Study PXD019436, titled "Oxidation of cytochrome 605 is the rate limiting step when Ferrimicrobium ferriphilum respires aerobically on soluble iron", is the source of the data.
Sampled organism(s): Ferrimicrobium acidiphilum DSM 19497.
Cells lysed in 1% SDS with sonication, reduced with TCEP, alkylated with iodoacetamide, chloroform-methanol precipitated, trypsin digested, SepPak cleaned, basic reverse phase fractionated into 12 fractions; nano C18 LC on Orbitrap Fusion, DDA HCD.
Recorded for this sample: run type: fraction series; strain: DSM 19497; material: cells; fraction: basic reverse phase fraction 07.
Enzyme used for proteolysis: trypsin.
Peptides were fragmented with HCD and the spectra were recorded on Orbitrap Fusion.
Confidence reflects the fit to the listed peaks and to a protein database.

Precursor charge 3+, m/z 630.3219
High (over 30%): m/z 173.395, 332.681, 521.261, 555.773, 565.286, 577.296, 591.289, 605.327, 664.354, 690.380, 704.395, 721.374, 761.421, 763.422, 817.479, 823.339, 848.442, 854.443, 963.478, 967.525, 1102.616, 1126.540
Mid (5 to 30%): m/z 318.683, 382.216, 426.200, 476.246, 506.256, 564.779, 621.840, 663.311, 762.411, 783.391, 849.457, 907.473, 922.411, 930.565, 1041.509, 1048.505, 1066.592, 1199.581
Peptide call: [Formyl]-RHGSVVVYDSALTETAR
Confidence: 75%
Measured neutral mass: 1887.944 Da
Peak labels: 577.30 is y5; 763.42 is b7; 664.35 is b6; 963.48 is y9; 690.38 is y6; 1126.54 is y10; 848.44 is y8; 555.77 is b10-H2O^2; 761.42 is y7; 565.29 is b5; 521.26 is b9^2; 332.68 is b6^2; 591.29 is b11-H2O^2; 476.25 is y4; 382.22 is b7^2; 564.78 is b10^2; 1199.58 is b11; 1041.51 is b9